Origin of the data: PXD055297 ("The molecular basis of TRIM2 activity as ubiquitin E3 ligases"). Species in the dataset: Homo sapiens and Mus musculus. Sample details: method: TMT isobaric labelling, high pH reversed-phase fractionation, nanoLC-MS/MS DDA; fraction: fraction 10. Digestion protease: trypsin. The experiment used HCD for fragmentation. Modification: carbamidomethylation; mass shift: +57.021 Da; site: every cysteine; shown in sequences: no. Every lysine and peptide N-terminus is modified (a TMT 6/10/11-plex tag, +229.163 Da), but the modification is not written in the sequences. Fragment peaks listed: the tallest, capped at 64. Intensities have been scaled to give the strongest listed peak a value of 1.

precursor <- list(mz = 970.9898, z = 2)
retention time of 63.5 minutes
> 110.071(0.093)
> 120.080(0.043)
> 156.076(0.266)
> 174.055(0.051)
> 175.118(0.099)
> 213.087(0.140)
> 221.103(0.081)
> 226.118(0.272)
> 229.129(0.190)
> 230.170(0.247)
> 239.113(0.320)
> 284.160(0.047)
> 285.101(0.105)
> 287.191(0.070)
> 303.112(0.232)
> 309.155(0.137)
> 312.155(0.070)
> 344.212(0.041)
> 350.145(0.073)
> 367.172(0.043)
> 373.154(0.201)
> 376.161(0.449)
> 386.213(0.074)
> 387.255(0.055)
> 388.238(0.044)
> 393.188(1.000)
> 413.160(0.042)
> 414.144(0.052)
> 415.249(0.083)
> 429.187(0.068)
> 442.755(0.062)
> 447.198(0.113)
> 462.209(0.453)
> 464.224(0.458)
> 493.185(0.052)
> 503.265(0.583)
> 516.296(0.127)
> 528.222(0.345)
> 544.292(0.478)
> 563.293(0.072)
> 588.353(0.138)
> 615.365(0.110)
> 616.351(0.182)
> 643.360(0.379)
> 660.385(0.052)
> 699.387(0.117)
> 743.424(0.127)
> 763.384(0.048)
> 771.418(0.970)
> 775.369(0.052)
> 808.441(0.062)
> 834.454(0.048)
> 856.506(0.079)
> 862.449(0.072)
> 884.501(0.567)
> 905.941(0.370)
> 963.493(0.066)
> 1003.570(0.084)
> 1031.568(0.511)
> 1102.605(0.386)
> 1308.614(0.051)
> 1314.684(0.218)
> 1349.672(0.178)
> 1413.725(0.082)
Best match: GGAEVQIFAPDVPQM(+15.99)H
Match confidence: confident, 99%
Molecular formula: C83[13C]4H134N21[15N]O26S
Calculated monoisotopic mass: 1939.9665 Da
Precursor error: -0.7 ppm
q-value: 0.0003
Observed mass: 1939.965 Da
Residues the ladder does not order: P10-D11, P13-Q14
Marked peaks:
110.071	imm. H
120.080	imm. F
156.076	y1
230.170	intact tag
239.113	y2-CH4SO
285.101	y2-H2O
287.191	b1
303.112	y2
312.155	internal PDV
344.212	b2
367.172	y3-CH4SO
373.154	internal PQM(+15.99)
387.255	a3
413.160	y3-H2O
414.144	y3-NH3
415.249	b3
447.198	y8-NH3++
464.224	y4-CH4SO
516.296	a4
528.222	y4
544.292	b4
563.293	y5-CH4SO
615.365	a5
643.360	b5
743.424	a6
771.418	b6
775.369	y7-CH4SO
856.506	a7
884.501	b7
1003.570	a8
1031.568	b8
1102.605	b9
1314.684	b11